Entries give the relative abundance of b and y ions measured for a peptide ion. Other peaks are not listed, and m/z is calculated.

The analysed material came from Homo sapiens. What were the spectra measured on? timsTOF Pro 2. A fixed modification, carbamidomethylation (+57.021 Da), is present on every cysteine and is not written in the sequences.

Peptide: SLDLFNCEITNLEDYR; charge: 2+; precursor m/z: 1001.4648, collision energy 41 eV
BEGIN PEAKS
453.209 [100] y3
809.379 [83] y6
576.303 [83] b5
910.427 [68] y7
1426.627 [62] y11
338.182 [54] y2
582.252 [48] y4
429.234 [42] b4
1092.503 [40] b9
1023.511 [34] y8
1152.553 [33] y9
690.346 [32] b6
316.150 [31] b3
1420.678 [28] b12
695.336 [27] y5
979.419 [25] b8
1664.747 [24] b14
1312.584 [19] y10
1549.720 [16] b13
1573.695 [11] y12
850.376 [10] b7
1193.551 [5] b10
END PEAKS

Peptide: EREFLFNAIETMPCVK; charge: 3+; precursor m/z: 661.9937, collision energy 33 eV
BEGIN PEAKS
1007.495 [100] b8
864.395 [76] y7
504.251 [75] b8++
936.457 [75] b7
735.353 [67] y6
503.265 [62] y4
822.414 [61] b6
1162.559 [60] y10
675.346 [52] b5
562.262 [43] b4
634.305 [31] y5
1048.517 [22] y9
977.479 [10] y8
END PEAKS

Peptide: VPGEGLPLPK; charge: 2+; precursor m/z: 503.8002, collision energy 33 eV
BEGIN PEAKS
810.472 [100] y8
454.302 [82] y4
553.298 [72] b6
624.408 [62] y6
244.166 [55] y2
907.525 [55] y9
567.386 [54] y5
753.451 [47] y7
END PEAKS

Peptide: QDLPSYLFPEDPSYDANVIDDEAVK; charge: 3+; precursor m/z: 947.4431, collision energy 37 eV
BEGIN PEAKS
768.365 [100] y14++
537.277 [85] y10++
1012.460 [80] y18++
676.315 [75] y6
357.177 [71] b3
561.288 [71] y5
938.926 [67] y17++
676.322 [63] y12++
541.262 [62] b5
704.325 [62] b6
1073.547 [62] y10
1002.510 [49] y9
1305.600 [35] b11
789.399 [31] y7
964.477 [26] b8
817.409 [25] b7
END PEAKS

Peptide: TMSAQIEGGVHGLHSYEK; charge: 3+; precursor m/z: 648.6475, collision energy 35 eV
BEGIN PEAKS
656.818 [100] y12++
713.360 [100] y13++
812.908 [95] y15++
233.095 [89] b2
663.310 [81] y5
1312.628 [81] y12
485.741 [79] y8++
970.474 [70] y8
592.296 [67] y11++
320.127 [65] b3
1425.712 [63] y13
632.307 [61] b6
1069.542 [60] y9
519.223 [58] b5
439.219 [56] y3
1126.564 [56] y10
526.251 [41] y4
833.415 [41] y7
776.394 [20] y6
777.389 [12] y14++
856.424 [12] y16++
1183.585 [11] y11
921.944 [10] y17++
END PEAKS

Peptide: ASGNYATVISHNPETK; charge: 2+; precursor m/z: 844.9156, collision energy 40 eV
BEGIN PEAKS
474.256 [100] y4
925.474 [100] y8
812.390 [92] y7
493.204 [90] b5
377.203 [81] y3
248.160 [73] y2
1024.542 [66] y9
564.241 [60] b6
1125.590 [52] y10
588.299 [50] y5
725.358 [38] y6
665.289 [38] b7
764.357 [33] b8
330.141 [31] b4
1542.718 [26] b15
877.441 [25] b9
1101.532 [22] b11
1196.627 [18] y11
1359.690 [18] y12
964.473 [16] b10
1530.755 [14] y14
1441.671 [14] b14
1215.575 [7] b12
END PEAKS

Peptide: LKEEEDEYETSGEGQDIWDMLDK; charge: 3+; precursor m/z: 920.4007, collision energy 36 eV
BEGIN PEAKS
705.799 [100] b12++
807.371 [82] y6
1192.989 [82] b20++
703.816 [81] y12++
747.332 [78] y13++
518.727 [77] b8++
633.772 [77] b10++
797.856 [67] y14++
770.320 [59] b13++
1220.562 [59] y10
920.374 [57] b16++
1127.469 [50] b19++
371.229 [40] b3
1035.482 [40] y8
375.224 [38] y3
920.455 [37] y7
621.291 [34] y5
1165.490 [34] b9
1406.626 [19] y12
862.378 [9] y15++
1163.540 [9] y9
END PEAKS

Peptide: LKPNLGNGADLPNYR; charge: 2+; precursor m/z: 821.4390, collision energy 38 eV
BEGIN PEAKS
338.182 [100] y2
549.278 [90] y4
339.239 [85] b3
1019.490 [77] y9
452.225 [72] y3
905.448 [65] y8
662.362 [54] y5
566.366 [44] b5
1189.596 [42] y11
777.389 [32] y6
980.516 [27] b10
1076.512 [27] y10
1303.639 [27] y12
1400.692 [26] y13
848.426 [13] y7
END PEAKS

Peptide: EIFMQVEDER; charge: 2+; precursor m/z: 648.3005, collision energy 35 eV
BEGIN PEAKS
775.358 [100] y6
548.231 [52] y4
1053.467 [39] y8
647.299 [35] y5
304.162 [28] y2
906.399 [23] y7
1166.551 [22] y9
243.134 [19] b2
390.202 [17] b3
649.301 [16] b5
419.188 [9] y3
END PEAKS

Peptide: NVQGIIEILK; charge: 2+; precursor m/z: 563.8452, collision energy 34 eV
BEGIN PEAKS
913.572 [100] y8
373.281 [57] y3
615.408 [57] y5
785.513 [57] y7
867.493 [32] b8
342.177 [30] b3
502.324 [29] y4
399.199 [27] b4
728.492 [22] y6
512.283 [18] b5
1012.640 [17] y9
260.197 [13] y2
214.119 [13] b2
END PEAKS

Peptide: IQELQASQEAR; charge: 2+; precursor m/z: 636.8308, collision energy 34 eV
BEGIN PEAKS
789.385 [100] y7
661.326 [96] y6
371.193 [93] b3
1031.512 [84] y9
902.469 [50] y8
484.277 [42] b4
246.156 [41] y2
590.289 [39] y5
1159.570 [39] y10
683.372 [20] b6
END PEAKS

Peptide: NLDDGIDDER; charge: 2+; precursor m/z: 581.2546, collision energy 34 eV
BEGIN PEAKS
934.375 [100] y8
704.321 [74] y6
819.348 [63] y7
304.162 [58] y2
647.299 [40] y5
534.215 [28] y4
419.188 [21] y3
515.210 [13] b5
458.188 [12] b4
343.161 [11] b3
1047.459 [7] y9
END PEAKS

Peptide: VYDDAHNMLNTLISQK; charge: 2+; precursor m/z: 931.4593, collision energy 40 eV
BEGIN PEAKS
362.203 [100] y3
946.372 [78] b8
475.287 [69] y4
588.372 [62] y5
1161.630 [62] y10
1047.587 [48] y9
564.230 [44] b5
689.419 [38] y6
701.289 [38] b6
END PEAKS